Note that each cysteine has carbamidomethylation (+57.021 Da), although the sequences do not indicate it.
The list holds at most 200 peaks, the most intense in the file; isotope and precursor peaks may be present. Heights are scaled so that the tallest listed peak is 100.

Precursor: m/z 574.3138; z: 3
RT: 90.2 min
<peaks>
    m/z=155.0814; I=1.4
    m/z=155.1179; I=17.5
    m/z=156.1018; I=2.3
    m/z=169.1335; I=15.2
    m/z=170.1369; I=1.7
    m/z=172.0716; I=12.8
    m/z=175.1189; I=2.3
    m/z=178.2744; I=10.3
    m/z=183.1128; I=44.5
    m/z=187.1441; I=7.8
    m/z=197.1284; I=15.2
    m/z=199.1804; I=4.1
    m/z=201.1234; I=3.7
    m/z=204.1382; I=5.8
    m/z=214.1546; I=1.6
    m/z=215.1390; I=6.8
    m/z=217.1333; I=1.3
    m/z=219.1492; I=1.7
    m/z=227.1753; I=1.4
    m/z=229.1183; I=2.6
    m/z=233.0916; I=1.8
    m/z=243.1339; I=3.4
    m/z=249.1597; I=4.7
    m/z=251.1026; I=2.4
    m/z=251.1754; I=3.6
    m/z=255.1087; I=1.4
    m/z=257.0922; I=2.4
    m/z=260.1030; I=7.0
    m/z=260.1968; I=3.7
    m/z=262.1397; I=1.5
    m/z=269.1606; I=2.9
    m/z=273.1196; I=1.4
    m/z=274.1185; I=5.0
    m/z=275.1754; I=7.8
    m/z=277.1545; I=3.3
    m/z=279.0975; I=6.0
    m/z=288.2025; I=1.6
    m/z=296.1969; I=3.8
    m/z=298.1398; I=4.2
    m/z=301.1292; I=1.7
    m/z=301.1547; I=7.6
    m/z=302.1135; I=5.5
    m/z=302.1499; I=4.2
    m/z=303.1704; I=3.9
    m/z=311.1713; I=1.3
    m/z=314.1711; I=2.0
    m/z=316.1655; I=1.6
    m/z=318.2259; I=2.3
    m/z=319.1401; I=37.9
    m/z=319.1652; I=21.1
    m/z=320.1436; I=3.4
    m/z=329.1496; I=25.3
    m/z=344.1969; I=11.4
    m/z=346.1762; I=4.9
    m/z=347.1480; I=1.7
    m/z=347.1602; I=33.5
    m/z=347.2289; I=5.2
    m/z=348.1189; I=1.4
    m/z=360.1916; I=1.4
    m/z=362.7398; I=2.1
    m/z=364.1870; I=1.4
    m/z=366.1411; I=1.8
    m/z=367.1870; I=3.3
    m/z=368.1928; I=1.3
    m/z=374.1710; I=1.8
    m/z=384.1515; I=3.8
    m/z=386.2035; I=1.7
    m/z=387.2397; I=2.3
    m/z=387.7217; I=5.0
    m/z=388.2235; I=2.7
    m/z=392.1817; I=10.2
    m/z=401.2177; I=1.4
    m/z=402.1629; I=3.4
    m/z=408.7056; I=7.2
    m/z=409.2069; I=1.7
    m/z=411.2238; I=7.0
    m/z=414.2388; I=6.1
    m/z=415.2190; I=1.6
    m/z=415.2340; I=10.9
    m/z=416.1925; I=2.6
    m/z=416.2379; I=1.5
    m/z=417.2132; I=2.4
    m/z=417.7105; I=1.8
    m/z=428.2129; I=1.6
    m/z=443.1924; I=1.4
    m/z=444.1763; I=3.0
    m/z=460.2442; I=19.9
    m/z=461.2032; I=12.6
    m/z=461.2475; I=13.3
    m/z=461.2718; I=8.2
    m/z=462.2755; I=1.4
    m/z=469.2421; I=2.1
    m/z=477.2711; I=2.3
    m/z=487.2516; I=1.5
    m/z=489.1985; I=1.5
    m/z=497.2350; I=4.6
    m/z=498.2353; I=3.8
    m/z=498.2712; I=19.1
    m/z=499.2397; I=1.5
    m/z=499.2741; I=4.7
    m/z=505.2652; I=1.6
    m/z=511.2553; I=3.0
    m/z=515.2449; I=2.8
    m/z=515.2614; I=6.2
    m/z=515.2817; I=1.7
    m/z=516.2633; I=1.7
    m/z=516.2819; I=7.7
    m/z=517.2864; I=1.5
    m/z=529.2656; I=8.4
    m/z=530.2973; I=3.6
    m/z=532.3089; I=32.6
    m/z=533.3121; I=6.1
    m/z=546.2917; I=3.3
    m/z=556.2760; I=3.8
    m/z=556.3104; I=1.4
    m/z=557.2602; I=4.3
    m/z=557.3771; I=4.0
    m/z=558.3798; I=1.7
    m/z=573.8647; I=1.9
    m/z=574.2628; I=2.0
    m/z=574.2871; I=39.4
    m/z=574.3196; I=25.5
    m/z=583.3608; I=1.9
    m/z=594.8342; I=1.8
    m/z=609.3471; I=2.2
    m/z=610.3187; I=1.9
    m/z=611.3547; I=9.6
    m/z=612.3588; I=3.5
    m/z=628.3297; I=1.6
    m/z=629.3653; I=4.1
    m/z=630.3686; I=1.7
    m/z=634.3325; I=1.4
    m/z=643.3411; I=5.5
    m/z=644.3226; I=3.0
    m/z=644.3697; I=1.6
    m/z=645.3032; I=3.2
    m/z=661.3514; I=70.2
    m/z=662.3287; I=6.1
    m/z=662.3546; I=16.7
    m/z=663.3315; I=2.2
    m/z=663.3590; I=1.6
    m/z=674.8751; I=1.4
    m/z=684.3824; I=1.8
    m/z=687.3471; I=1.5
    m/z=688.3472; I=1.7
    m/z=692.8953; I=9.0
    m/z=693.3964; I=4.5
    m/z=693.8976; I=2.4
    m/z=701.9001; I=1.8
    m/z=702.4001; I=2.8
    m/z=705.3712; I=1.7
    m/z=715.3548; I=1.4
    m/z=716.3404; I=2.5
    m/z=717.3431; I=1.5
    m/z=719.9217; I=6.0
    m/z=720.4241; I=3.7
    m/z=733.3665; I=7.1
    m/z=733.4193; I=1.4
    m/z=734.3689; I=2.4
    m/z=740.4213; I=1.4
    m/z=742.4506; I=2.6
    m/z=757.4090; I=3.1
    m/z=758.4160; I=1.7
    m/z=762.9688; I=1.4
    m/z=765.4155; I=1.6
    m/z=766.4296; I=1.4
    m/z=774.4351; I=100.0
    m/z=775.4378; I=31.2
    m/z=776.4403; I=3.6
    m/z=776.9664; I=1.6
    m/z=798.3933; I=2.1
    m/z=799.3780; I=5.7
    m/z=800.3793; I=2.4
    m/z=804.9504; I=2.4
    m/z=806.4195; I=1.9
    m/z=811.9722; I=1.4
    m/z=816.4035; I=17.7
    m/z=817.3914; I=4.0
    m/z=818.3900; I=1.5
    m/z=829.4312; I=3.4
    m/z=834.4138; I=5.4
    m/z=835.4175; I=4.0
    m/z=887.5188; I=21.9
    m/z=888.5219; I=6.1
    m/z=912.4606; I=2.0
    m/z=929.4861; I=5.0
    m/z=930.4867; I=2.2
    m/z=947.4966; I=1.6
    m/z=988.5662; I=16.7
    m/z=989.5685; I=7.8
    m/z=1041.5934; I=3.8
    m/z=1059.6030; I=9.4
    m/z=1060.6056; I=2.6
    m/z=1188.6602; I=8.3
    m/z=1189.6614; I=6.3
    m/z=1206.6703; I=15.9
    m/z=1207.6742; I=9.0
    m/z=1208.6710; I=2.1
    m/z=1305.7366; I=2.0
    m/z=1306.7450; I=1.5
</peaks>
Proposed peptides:
1. NGFPVFATIIEANSIK, probability 99%
Formula: C80H125N19O23; Explained intensity: 58%; Bond coverage: 13 of 15; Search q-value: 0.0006; Source protein: DNA replication licensing factor MCM2 (MCM2, P29469); Protein's organism: Saccharomyces cerevisiae
Explained peaks: int. PV-CO = 169.13, int. PV-CO iso1 = 170.14, b2 = 172.07, int. SI-H2O = 183.11, int. TI-CO = 187.14, int. PV = 197.13, int. II-CO = 199.18, int. SI = 201.12, int. TI = 215.14, int. II = 227.18, int. IE = 243.13, int. ANS-H2O = 255.11, y2 = 260.20, int. ANS = 273.12, b3-H2O = 301.13, b3-NH3 = 302.11, int. GFP = 302.15, int. IEA = 314.17, b3 = 319.14, b3 iso1 = 320.14, int. FPV = 344.20, y3 = 347.23, int. ANSI = 386.20, y7^2 = 387.72, y7^2 iso1 = 388.22, int. GFPV = 401.22, int. EANS = 402.16, int. PVFA = 415.23, b4 = 416.19, int. PVFA iso1 = 416.24, int. IEAN = 428.21, y4 = 461.27, y4 iso1 = 462.28, b5 = 515.26, y5-NH3 = 515.28, b5 iso1 = 516.26, int. PVFAT = 516.28, int. PVFAT iso1 = 517.29, y5 = 532.31, y5 iso1 = 533.31, y11-H2O^2 = 594.83, int. PVFATI = 629.37, int. PVFATI iso1 = 630.37, a6 = 634.33, y6-H2O = 643.34, b6-H2O = 644.32, y12-H2O^2 = 644.37, b6-NH3 = 645.30, y6 = 661.35, b6 = 662.33, y6 iso1 = 662.35, b6 iso1 = 663.33, y6 iso2 = 663.36, y13-H2O^2 = 692.90, y13-H2O^2 iso1 = 693.40, y13-H2O^2 iso2 = 693.90, y13^2 = 701.90, y13^2 iso1 = 702.40, a7 = 705.37, b7-H2O = 715.35, b7-NH3 = 716.34, b7-NH3 iso1 = 717.34, b7 = 733.37, b7 iso1 = 734.37, y7-NH3 = 757.41, y7-NH3 iso1 = 758.42, y14-H2O^2 = 766.43, y7 = 774.44, y7 iso1 = 775.44, y7 iso2 = 776.44, a8 = 806.42, b8-H2O = 816.40, b8-NH3 = 817.39, b8-NH3 iso1 = 818.39, b8 = 834.41, b8 iso1 = 835.42, y8 = 887.52, y8 iso1 = 888.52, b9-H2O = 929.49, b9-H2O iso1 = 930.49, b9 = 947.50, y9 = 988.57, y9 iso1 = 989.57, y10-H2O = 1041.59, y10 = 1059.60, y10 iso1 = 1060.61, y11-H2O = 1188.66, y11-H2O iso1 = 1189.66, y11 = 1206.67, y11 iso1 = 1207.67, y11 iso2 = 1208.67, y12 = 1305.74, y12 iso1 = 1306.75

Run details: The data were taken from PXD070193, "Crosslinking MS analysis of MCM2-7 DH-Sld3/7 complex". The sample originates from Saccharomyces cerevisiae. Recorded for this sample: run type: fraction series; material: purified MCM2-7 double hexamer-Sld3/Sld7 protein complex; treatment: BS3 crosslinking; dose: 5 mM BS3; extract: tryptic peptides, size exclusion enriched crosslinked peptides; fraction: SEC fraction 10. The digestion used trypsin. The measurements were made on Orbitrap Fusion Lumos.